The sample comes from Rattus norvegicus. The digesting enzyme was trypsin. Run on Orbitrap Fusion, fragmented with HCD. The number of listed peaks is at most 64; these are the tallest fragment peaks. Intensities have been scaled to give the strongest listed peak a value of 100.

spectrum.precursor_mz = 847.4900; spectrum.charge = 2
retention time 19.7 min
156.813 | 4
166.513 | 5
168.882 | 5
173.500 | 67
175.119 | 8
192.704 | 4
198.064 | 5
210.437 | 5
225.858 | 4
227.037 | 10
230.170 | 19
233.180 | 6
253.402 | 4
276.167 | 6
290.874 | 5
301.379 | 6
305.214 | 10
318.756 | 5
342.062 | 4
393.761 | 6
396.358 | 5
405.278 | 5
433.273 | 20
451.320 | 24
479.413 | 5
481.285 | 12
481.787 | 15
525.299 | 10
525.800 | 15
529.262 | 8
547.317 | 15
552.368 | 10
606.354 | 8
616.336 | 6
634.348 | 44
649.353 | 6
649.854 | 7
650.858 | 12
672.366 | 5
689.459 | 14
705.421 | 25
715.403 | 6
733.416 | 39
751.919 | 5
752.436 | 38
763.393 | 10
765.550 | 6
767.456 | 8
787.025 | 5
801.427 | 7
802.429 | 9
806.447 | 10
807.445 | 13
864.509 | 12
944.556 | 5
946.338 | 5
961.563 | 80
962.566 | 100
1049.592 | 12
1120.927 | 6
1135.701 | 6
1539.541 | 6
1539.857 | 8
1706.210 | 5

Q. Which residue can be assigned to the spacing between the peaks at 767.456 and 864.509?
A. The separation is 97.053, consistent with proline (P) at residue mass 97.053.

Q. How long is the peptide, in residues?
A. 10 residues.

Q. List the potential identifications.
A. (+304.21)-QNSVPPSQTK(+304.21) (99%)

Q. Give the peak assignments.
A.
* 305.214 = cleaved tag
* 405.278 = a(1)
* 433.273 = b(1)
* 451.320 = y(1)
* 481.285 = y(6)++
* 481.787 = y(6)++ isotope
* 547.317 = b(2)
* 552.368 = y(2)
* 606.354 = a(3)
* 616.336 = b(3)-H2O
* 634.348 = b(3)
* 705.421 = a(4)
* 715.403 = b(4)-H2O
* 733.416 = b(4)
* 767.456 = y(4)
* 864.509 = y(5)
* 961.563 = y(6)